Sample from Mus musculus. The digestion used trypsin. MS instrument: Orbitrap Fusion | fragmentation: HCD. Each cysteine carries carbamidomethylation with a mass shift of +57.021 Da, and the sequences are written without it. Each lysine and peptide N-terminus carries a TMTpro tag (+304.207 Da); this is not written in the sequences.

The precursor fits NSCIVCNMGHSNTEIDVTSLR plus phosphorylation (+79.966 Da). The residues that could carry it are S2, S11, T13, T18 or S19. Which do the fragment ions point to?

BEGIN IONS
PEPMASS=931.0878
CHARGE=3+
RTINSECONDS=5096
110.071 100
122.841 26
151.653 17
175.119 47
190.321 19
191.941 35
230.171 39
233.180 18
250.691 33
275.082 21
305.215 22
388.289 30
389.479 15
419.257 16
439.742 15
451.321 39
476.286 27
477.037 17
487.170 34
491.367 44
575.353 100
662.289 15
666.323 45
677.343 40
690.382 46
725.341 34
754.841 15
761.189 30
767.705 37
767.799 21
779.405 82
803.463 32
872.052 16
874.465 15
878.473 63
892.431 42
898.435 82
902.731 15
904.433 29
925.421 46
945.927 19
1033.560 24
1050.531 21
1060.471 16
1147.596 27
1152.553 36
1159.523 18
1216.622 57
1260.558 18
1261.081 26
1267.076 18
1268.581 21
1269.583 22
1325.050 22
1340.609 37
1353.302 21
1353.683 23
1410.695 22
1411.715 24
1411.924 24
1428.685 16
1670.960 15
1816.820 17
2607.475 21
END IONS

Modified at S11: NSCIVCNMGHS(+79.97)NTEIDVTSLR. Judged by y_9 at 1033.560 and y_10 at 1147.596, the fit is to S11 and not to T13. S11, not T18, is consistent with y_5 at 575.353, y_6 at 690.382 and y_7 at 803.463. The fragment evidence, y_5 at 575.353, y_6 at 690.382 and y_7 at 803.463, agrees with S11 but not with S19.

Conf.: firm, 99%
Peaks accounted for:
110.07,imm H
575.35,y_5
898.44,parent-H3PO4³⁺
779.41,b_4
878.47,b_5
1216.62,y_11-H3PO4
175.12,y_1
925.42,parent-NH3³⁺
690.38,y_6
666.32,b_3
677.34,y_12-H3PO4²⁺
1340.61,b_9
1152.55,b_7
803.46,y_7
476.29,y_4
1147.60,y_10
1033.56,y_9
1353.68,y_12-H3PO4
1410.70,y_13-H3PO4
305.22,tag ion
275.08,int. CN
419.26,b_1
754.84,y_13²⁺